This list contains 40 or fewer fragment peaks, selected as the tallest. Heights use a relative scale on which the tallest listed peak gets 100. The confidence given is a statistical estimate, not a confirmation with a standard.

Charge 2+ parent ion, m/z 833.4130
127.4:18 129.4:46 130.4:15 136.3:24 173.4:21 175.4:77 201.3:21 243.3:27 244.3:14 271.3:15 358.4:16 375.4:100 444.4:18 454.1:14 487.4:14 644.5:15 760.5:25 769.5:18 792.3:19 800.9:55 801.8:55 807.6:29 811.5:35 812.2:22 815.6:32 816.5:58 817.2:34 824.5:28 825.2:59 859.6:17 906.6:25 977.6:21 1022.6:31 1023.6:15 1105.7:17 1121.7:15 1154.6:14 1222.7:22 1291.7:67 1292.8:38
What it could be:
- (cam)-RTETVYVAQADAER: weak
- RTE(cam)TVYVAQADAER: very weak
Neutral mass: 1664.811 Da
What each peak is (top candidate): imm. Y at 136.3; y1 at 175.4; y3 at 375.4; b3 at 444.4; b7++ at 454.1; b5 at 644.5; y7 at 760.5; b6 at 807.6; precursor-H2O++ at 824.5; y8 at 859.6; b7 at 906.6; b8 at 977.6; y9 at 1022.6; y9 isotope at 1023.6; b9 at 1105.7; y10 at 1121.7; y11 at 1222.7; b11 at 1291.7; b11 isotope at 1292.8

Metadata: The sample was taken from Exaiptasia diaphana. Experimental condition: material: host tissue fraction (symbionts removed). The digestion used trypsin. MS instrument: Orbitrap Fusion Lumos | fragmentation: HCD. The fragment scans are low resolution (about ±0.5 m/z).